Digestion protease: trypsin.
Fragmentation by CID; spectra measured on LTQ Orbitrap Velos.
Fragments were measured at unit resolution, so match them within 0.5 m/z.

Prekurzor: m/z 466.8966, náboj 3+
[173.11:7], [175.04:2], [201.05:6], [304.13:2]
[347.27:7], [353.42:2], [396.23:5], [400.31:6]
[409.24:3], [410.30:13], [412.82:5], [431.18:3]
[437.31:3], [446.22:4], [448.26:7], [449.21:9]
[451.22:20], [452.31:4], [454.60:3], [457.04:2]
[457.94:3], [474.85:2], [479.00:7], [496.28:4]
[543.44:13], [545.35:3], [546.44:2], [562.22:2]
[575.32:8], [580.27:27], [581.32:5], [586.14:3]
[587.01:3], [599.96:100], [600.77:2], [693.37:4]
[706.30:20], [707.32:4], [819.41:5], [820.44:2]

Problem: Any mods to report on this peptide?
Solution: No reportable modification.

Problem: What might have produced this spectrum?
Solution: KSMVEMLEFER
ID confidence: confident
Close rivals: none found

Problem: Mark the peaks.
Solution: y1 (175.04) | y2 (304.13) | b7++ (410.30) | y6++ (412.82) | b4 (446.22) | y3 (451.22) | y3 13C (452.31) | b8++ (474.85) | y4-H2O (562.22) | b5 (575.32) | y4 (580.27) | y4 13C (581.32) | y5 (693.37) | b6 (706.30) | b6 13C (707.32) | b7 (819.41) | b7 13C (820.44)

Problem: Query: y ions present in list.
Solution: y1, y2, y3, y4, y5 and y6.

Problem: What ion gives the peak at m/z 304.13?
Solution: The signal at m/z 304.13 is annotated y2: the last 2 residues (ER), charge 1+.